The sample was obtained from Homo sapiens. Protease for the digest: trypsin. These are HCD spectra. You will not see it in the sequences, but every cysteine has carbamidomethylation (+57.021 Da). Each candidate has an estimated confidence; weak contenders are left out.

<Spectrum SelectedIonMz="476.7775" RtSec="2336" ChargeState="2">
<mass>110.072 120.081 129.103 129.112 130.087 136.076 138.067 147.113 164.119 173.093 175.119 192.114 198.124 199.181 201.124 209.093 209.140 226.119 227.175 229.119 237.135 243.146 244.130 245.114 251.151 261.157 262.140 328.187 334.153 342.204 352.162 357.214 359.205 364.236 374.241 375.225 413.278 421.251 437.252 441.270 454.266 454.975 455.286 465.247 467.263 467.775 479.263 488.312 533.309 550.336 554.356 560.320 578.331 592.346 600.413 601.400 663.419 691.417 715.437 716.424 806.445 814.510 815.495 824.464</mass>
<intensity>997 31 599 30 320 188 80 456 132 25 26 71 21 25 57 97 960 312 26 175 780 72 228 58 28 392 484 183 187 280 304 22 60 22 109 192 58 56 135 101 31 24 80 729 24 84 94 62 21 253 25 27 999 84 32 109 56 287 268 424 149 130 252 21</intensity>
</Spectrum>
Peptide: HVDLLIN(+0.98)K
ID confidence: 0.99
Modifications: deamidation on N7
Mass error: +1.6 ppm
Matched intensity: 80%
Bonds covered: 7 of 7
From protein: Sterol carrier protein 2 (SCP2, P22307)
Residues: 143-150
Organism: Homo sapiens
Precursor neutral mass: 951.540 Da
Residues the ladder does not order: none
Fragment assignments:
147.113: y1
262.140: y2
375.225: y3
488.312: y4
601.400: y5
716.424: y6
815.495: y7
237.135: b2
352.162: b3
465.247: b4
578.331: b5
691.417: b6
806.445: b7
129.103: y1-18
130.087: y1-17
244.130: y2-18
245.114: y2-17
357.214: y3-18
334.153: b3-18
560.320: b5-18
209.140: a2
437.252: a4
550.336: a5
663.419: a6
467.775: prec-18(2+)
199.181: LL-28 internal
201.124: DL-28 internal
227.175: LL internal
229.119: DL internal
328.187: VDL internal
342.204: DLL internal
441.270: VDLL internal
455.286: DLLI internal
110.072: Imm-H